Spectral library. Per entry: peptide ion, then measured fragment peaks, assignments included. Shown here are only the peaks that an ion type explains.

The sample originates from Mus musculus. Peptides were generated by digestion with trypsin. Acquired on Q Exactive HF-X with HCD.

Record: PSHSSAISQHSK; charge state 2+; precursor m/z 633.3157
110.072 = 100 (imm. H)
129.103 = 7 (y1-H2O)
147.113 = 5 (y1)
157.097 = 6 (a2)
185.092 = 5 (b2)
197.103 = 6 (int(SH-CO))
207.088 = 5 (int(SH-H2O))
216.134 = 5 (y2-H2O)
225.098 = 43 (int(SH))
234.145 = 26 (y2)
294.119 = 4 (int(SHS-H2O))
304.140 = 19 (b3-H2O)
312.130 = 5 (int(SHS))
322.151 = 12 (b3)
353.194 = 7 (y3-H2O)
371.204 = 24 (y3)
391.176 = 3 (b4-H2O)
409.185 = 9 (b4)
478.202 = 4 (b5-H2O)
499.264 = 3 (y4)
516.746 = 5 (b10 2+)
532.268 = 29 (y10-H2O 2+)
541.273 = 45 (y10 2+)
549.244 = 6 (b6-H2O)
551.258 = 5 (b11-H2O 2+)
560.263 = 6 (b11 2+)
567.258 = 11 (b6)
569.269 = 5 (y5-NH3)
575.784 = 12 (y11-H2O 2+)
584.789 = 20 (y11 2+)
586.295 = 23 (y5)
624.310 = 22 (p-H2O 2+)
680.336 = 7 (b7)
699.378 = 10 (y6)
767.372 = 3 (b8)
770.416 = 11 (y7)
839.437 = 4 (y8-H2O)
857.448 = 25 (y8)
877.415 = 4 (b9-H2O)
895.427 = 7 (b9)
926.470 = 7 (y9-H2O)
944.480 = 39 (y9)
1081.540 = 4 (y10)
Match confidence: 99%

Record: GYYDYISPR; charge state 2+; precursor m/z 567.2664
86.097 = 63 (imm. L/I)
136.076 = 100 (imm. Y)
175.119 = 14 (y1)
193.097 = 58 (a2)
201.123 = 5 (int(IS))
221.092 = 11 (b2)
251.102 = 6 (int(YD-CO))
255.144 = 9 (y2-NH3)
272.171 = 6 (y2)
279.098 = 9 (int(YD))
359.204 = 22 (y3)
442.161 = 5 (int(YYD))
472.290 = 17 (y4)
635.351 = 31 (y5)
750.377 = 27 (y6)
913.442 = 15 (y7)
Match confidence: 99%